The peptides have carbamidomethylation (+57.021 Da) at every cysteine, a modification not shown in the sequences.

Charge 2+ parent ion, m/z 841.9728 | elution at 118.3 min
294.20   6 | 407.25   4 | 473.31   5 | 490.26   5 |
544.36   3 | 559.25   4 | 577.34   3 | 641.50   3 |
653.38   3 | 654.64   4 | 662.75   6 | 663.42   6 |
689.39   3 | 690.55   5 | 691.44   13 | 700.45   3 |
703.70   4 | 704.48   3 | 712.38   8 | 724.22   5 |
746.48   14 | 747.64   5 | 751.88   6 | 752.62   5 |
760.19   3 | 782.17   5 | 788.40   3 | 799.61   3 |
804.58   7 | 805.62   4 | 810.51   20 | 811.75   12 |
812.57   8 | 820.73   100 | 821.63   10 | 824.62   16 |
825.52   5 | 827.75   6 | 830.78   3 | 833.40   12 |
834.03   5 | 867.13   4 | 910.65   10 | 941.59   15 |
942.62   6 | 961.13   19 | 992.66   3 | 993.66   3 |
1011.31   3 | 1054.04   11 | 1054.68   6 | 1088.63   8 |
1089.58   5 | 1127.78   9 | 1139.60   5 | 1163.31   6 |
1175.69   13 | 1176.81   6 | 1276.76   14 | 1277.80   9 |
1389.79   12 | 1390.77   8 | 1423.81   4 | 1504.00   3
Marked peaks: y_8 at 941.59; y_11 at 1276.76; y_6 at 691.44; y_10 at 1175.69; y_12 at 1389.79; y_11 13C at 1277.80; y_9 at 1088.63; y_12 13C at 1390.77; y_7 at 804.58; y_10 13C at 1176.81; b_2 at 294.20; y_8 13C at 942.62; y_4 at 473.31; b_9 at 1139.60; b_4-H2O at 490.26; y_9 13C at 1089.58; b_3 at 407.25; y_7 13C at 805.62; b_12 at 1423.81; y_5 at 544.36; b_8 at 992.66; b_5-H2O at 577.34
Possible peptides:
- [Carbamyl]-HILTSFHLFANVIK [high, 85%]
Mods: carbamylation on the N-terminus
Theoretical neutral mass: 1681.9304 Da
Precursor mass error: +0.4 ppm
Cleavages seen: 10 of 13
Organism: Bacillus subtilis
Neutral mass: 1681.931 Da

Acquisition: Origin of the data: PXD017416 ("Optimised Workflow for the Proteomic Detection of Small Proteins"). Species of origin: Bacillus subtilis subsp. subtilis str. 168. Recorded for this sample: strain: 168 trp+; material: cells; extract: Lys-C digest; method: LTQ Orbitrap Elite, CID. Fragmentation type: CID. The fragment scans are low resolution (about ±0.5 m/z).